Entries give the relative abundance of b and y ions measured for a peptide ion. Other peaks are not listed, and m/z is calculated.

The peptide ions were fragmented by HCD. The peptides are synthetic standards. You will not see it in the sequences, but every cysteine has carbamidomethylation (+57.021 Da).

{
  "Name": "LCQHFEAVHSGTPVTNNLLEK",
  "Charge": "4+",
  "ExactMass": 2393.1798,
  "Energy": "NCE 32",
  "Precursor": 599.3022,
  "ms2": {"147.113": [47, "y1"], "274.122": [11, "b2"], "276.155": [19, "y2"], "365.708": [3, "y6++"], "389.239": [25, "y3"], "402.181": [3, "b3"], "416.232": [6, "y7++"], "422.861": [3, "b11+++"], "456.544": [19, "b12+++"], "488.894": [6, "b13+++"], "502.324": [11, "y4"], "514.293": [14, "y9++"], "539.240": [8, "b4"], "561.761": [17, "b9++"], "605.277": [14, "b10++"], "616.366": [28, "y5"], "633.788": [17, "b11++"], "669.323": [6, "b18+++"], "684.312": [100, "b12++"], "686.308": [6, "b5"], "730.409": [42, "y6"], "732.838": [6, "b13++"], "782.372": [25, "b14++"], "831.457": [81, "y7"], "886.388": [6, "b7"], "930.525": [6, "y8"], "946.939": [6, "b17++"], "985.456": [14, "b8"], "1027.578": [6, "y9"]}
}

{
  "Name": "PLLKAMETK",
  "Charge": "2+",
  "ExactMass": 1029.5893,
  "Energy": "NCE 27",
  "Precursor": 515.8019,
  "ms2": {"147.113": [43, "y1"], "211.144": [65, "b2"], "248.160": [67, "y2"], "324.228": [20, "b3"], "377.203": [6, "y3"], "410.733": [8, "y7++"], "442.749": [6, "b8++"], "452.323": [9, "b4"], "467.276": [26, "y8++"], "508.244": [8, "y4"], "523.360": [4, "b5"], "579.281": [29, "y5"], "654.401": [8, "b6"], "707.376": [34, "y6"], "783.443": [43, "b7"], "820.460": [100, "y7"], "933.544": [20, "y8"]}
}

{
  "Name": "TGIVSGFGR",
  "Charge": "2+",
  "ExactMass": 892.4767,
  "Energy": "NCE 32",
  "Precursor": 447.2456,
  "ms2": {"159.076": [14, "b2"], "175.119": [5, "y1"], "232.140": [2, "y2"], "272.160": [28, "b3"], "371.229": [1, "b4"], "379.209": [3, "y3"], "436.230": [22, "y4"], "523.262": [96, "y5"], "622.331": [100, "y6"], "735.415": [8, "y7"], "792.436": [8, "y8"]}
}

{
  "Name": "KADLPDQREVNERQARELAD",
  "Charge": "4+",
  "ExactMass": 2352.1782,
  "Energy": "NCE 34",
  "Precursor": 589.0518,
  "ms2": {"134.045": [4, "y1"], "200.139": [2, "b2"], "205.082": [3, "y2"], "315.166": [3, "b3"], "428.250": [4, "b4"], "479.757": [5, "y8++"], "560.620": [2, "b14+++"], "571.959": [100, "y14+++"], "601.300": [1, "y10++"], "610.301": [2, "y15+++"], "636.333": [1, "b16+++"], "640.330": [8, "b6"], "642.652": [10, "y16+++"], "650.834": [3, "y11++"], "674.347": [4, "y6"], "680.347": [36, "y17+++"], "698.347": [2, "b12++"], "715.355": [3, "y12++"], "718.689": [16, "y18+++"], "742.368": [34, "y19+++"], "802.405": [1, "y7"]}
}

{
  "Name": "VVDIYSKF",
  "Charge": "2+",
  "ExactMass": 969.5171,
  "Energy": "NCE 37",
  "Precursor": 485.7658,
  "ms2": {"166.086": [13, "y1"], "199.144": [74, "b2"], "294.181": [100, "y2"], "314.171": [56, "b3"], "329.184": [4, "y5++"], "381.213": [77, "y3"], "427.255": [2, "b4"], "544.277": [48, "y4"], "657.361": [14, "y5"], "772.388": [28, "y6"], "871.456": [8, "y7"]}
}